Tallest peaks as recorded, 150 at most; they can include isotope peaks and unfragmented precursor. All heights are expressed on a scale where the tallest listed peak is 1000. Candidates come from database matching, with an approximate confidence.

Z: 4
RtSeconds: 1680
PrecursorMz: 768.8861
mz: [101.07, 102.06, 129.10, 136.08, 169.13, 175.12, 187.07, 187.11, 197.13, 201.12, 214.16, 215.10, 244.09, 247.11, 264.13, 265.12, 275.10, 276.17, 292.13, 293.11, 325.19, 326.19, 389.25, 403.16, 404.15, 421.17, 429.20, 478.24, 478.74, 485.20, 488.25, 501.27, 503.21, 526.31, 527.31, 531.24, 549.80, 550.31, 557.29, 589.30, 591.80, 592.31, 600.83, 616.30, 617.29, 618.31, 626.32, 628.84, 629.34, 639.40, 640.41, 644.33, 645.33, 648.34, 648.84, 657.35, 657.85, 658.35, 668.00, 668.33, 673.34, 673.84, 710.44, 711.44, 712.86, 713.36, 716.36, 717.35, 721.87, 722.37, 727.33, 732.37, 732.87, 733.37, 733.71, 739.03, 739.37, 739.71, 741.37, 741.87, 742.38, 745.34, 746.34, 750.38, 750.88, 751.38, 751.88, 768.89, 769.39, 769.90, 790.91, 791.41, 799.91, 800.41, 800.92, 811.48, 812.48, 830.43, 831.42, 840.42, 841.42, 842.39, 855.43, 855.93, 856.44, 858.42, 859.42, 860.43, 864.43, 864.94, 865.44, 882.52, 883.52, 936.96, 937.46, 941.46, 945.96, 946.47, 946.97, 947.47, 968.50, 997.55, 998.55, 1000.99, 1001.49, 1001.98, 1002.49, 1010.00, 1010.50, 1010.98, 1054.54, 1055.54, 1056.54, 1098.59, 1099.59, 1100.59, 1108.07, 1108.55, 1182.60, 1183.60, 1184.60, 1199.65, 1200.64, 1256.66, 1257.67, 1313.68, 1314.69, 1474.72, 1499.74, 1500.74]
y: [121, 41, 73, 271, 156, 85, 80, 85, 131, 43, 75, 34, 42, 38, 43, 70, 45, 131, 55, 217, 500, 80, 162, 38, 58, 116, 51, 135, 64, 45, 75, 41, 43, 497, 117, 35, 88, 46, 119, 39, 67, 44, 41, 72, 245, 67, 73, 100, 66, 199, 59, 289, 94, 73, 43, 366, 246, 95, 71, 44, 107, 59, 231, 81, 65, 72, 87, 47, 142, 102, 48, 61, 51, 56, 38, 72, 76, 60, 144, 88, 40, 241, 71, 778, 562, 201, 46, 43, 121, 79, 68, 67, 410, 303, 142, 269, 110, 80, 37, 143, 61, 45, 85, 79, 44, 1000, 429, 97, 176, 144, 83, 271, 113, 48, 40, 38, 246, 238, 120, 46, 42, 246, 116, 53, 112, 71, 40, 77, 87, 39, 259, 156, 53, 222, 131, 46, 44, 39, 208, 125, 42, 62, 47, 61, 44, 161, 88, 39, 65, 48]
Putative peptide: DVSKADEIPVQYEVGEGGTTDATAIHLTR
Posterior probability: 0.99
Modified residues: none | Mass error: +3.4 ppm | Share of listed intensity explained: 88% | Bond coverage: 25 of 28 | Source protein: Endoglucanase (MMP1116, Q6LY75) | Species: Methanococcus maripaludis
Identified fragments: [(101.07, "Imm-Q"), (102.06, "Imm-E"), (136.08, "Imm-Y"), (169.13, "internal-PV-CO"), (175.12, "y1"), (187.07, "internal-AD"), (187.11, "a2"), (197.13, "internal-PV"), (215.10, "b2"), (244.09, "internal-GEG"), (264.13, "internal-QY-CO"), (265.12, "internal-YE-CO"), (275.10, "internal-YE-H2O"), (276.17, "y2"), (292.13, "internal-QY"), (293.11, "internal-YE"), (325.19, "internal-PVQ"), (326.19, "internal-PVQ iso1"), (389.25, "y3"), (403.16, "internal-QYE-H2O"), (421.17, "internal-QYE"), (429.20, "internal-ADEI"), (478.24, "b9 2+"), (478.74, "b9 2+ iso1"), (488.25, "internal-PVQY"), (501.27, "b5"), (526.31, "y4"), (527.31, "y4 iso1"), (549.80, "y10 2+"), (591.80, "b11 2+"), (592.31, "b11 2+ iso1"), (616.30, "b6"), (617.29, "internal-PVQYE"), (628.84, "y12 2+"), (629.34, "y12 2+ iso1"), (639.40, "y5"), (640.41, "y5 iso1"), (648.34, "y13-H2O 2+"), (648.84, "y13-H2O 2+ iso1"), (657.35, "y13 2+"), (657.85, "y13 2+ iso1"), (658.35, "y13 2+ iso2"), (673.34, "b12 2+"), (673.84, "b12 2+ iso1"), (710.44, "y6"), (711.44, "y6 iso1"), (712.86, "y14-H2O 2+"), (713.36, "y14-H2O 2+ iso1"), (716.36, "internal-PVQYEV"), (721.87, "y14 2+"), (722.37, "y14 2+ iso1"), (727.33, "b7-H2O"), (739.03, "y21 3+"), (739.37, "y21 3+ iso1"), (739.71, "y21 3+ iso2"), (741.37, "y15-H2O 2+"), (741.87, "y15-H2O 2+ iso1"), (742.38, "y15-H2O 2+ iso2"), (745.34, "b7"), (746.34, "b7 iso1"), (750.38, "y15 2+"), (750.88, "y15 2+ iso1"), (751.38, "y15 2+ iso2"), (751.88, "y15 2+ iso3"), (790.91, "y16-H2O 2+"), (791.41, "y16-H2O 2+ iso1"), (799.91, "y16 2+"), (800.41, "y16 2+ iso1"), (800.92, "y16 2+ iso2"), (811.48, "y7"), (812.48, "y7 iso1"), (830.43, "a8"), (840.42, "b8-H2O"), (841.42, "b8-H2O iso1"), (855.43, "y17-H2O 2+"), (855.93, "y17-H2O 2+ iso1"), (856.44, "y17-H2O 2+ iso2"), (858.42, "b8"), (859.42, "b8 iso1"), (860.43, "b8 iso2"), (864.43, "y17 2+"), (864.94, "y17 2+ iso1"), (865.44, "y17 2+ iso2"), (882.52, "y8"), (883.52, "y8 iso1"), (936.96, "y18-H2O 2+"), (937.46, "y18-H2O 2+ iso1"), (945.96, "y18 2+"), (946.47, "y18 2+ iso1"), (946.97, "y18 2+ iso2"), (947.47, "y18 2+ iso3"), (997.55, "y9"), (998.55, "y9 iso1"), (1000.99, "y19-H2O 2+"), (1001.49, "y19-NH3 2+"), (1001.98, "y19-NH3 2+ iso1"), (1002.49, "y19-NH3 2+ iso2"), (1010.00, "y19 2+"), (1010.50, "y19 2+ iso1"), (1054.54, "b10"), (1055.54, "b10 iso1"), (1056.54, "b10 iso2"), (1098.59, "y10"), (1099.59, "y10 iso1"), (1100.59, "y10 iso2"), (1108.07, "y21 2+"), (1182.60, "b11"), (1183.60, "b11 iso1"), (1199.65, "y11"), (1200.64, "y11 iso1"), (1256.66, "y12"), (1313.68, "y13"), (1314.69, "y13 iso1"), (1474.72, "b13"), (1499.74, "y15"), (1500.74, "y15 iso1")]

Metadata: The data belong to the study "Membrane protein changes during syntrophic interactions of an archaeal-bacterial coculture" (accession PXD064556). Organisms in this study: Nitratidesulfovibrio vulgaris str. Hildenborough and Methanococcus maripaludis S2. The sample: treatment: monoculture; material: whole cells; medium: CCMA medium, anaerobic, 37 °C; time: stationary phase. Digested with trypsin. Spectra from Orbitrap Exploris 480, fragmentation method HCD.